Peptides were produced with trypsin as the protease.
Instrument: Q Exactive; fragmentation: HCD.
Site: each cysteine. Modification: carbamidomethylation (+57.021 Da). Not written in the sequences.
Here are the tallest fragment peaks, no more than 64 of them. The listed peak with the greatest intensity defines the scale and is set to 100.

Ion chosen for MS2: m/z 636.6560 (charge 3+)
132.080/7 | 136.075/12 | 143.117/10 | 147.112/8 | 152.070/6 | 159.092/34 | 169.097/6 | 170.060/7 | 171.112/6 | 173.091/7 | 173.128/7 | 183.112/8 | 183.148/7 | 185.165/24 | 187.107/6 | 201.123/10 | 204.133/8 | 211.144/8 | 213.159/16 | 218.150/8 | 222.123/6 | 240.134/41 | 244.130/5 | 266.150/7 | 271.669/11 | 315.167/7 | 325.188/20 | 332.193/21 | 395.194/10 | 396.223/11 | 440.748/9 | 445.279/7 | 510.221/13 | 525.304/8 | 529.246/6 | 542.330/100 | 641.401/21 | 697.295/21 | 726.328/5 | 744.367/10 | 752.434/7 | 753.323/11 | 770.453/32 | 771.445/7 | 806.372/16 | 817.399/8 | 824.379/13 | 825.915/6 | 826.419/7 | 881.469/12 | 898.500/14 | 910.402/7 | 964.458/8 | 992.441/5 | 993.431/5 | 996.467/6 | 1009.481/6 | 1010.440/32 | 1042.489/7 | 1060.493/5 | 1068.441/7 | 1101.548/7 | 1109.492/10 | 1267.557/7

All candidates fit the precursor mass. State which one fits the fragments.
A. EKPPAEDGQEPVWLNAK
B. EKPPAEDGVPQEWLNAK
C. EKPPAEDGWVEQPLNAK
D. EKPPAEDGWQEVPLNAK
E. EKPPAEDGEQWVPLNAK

Answer D: EKPPAEDGWQEVPLNAK.

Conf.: 99%
Annotated peaks: y1 (147.112), imm. W (159.092), b3-H2O^2+ (169.097), internal-PL-CO (183.148), y2-NH3 (201.123), internal-PL (211.144), y2 (218.150), b2-H2O (240.134), internal-PPA (266.150), y5^2+ (271.669), y3-NH3 (315.167), internal-PLN (325.188), y3 (332.193), internal-PPAE (395.194), internal-PLNA (396.223), y8-H2O^2+ (440.748), y4 (445.279), internal-PPAED (510.221), y5-NH3 (525.304), y5 (542.330), y6 (641.401), y7-H2O (752.434), y7 (770.453), b8-H2O (806.372), y15-NH3^2+ (817.399), b8 (824.379), y15^2+ (825.915), y15^2+ isotope (826.419), y8-NH3 (881.469), y8 (898.500), b9-H2O (992.441), b9-NH3 (993.431), b11 (1267.557)